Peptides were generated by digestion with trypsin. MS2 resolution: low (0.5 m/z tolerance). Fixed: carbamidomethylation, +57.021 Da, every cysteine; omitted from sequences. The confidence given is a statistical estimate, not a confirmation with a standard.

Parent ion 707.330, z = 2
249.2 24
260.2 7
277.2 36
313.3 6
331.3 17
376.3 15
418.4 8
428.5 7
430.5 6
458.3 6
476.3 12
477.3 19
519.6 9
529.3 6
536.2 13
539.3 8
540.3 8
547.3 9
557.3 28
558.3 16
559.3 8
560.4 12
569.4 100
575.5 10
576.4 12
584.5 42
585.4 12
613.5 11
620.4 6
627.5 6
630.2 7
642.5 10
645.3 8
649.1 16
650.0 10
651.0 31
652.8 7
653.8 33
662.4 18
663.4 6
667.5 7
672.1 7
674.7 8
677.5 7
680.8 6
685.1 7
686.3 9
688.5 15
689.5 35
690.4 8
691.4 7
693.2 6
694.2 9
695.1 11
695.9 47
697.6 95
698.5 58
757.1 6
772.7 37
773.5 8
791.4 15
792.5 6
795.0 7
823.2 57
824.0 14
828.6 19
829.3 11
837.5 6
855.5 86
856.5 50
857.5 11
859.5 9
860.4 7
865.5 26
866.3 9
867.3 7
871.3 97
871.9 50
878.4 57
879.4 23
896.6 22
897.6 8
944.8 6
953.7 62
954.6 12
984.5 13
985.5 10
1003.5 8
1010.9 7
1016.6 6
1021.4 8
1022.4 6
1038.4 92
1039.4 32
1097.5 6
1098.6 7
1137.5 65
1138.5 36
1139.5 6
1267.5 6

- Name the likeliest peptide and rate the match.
  1) LYVCSEDEGTLK | 99%

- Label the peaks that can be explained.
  {"a2": 249.2, "y2": 260.2, "b2": 277.2, "b3": 376.3, "y4": 418.4, "y5-18": 529.3, "b4": 536.2, "y5": 547.3, "y10(2+)": 569.4, "y6-17": 645.3, "y11(2+)": 651.0, "y6": 662.4, "y6 isotope": 663.4, "y7": 791.4, "y7 isotope": 792.5, "y8": 878.4, "y8 isotope": 879.4, "y9-17": 1021.4, "y9-17 isotope": 1022.4, "y9": 1038.4, "y9 isotope": 1039.4, "y10": 1137.5, "y10 isotope": 1138.5, "b11": 1267.5}

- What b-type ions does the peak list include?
  b2, b3, b4 and b11.

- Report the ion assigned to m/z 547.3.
  m/z 547.3 is y5: the last 5 residues (EGTLK), charge 1+.

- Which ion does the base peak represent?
  The peak at m/z 569.4 comes from y10(2+), that is, the last 10 residues (VCSEDEGTLK), charge 2+.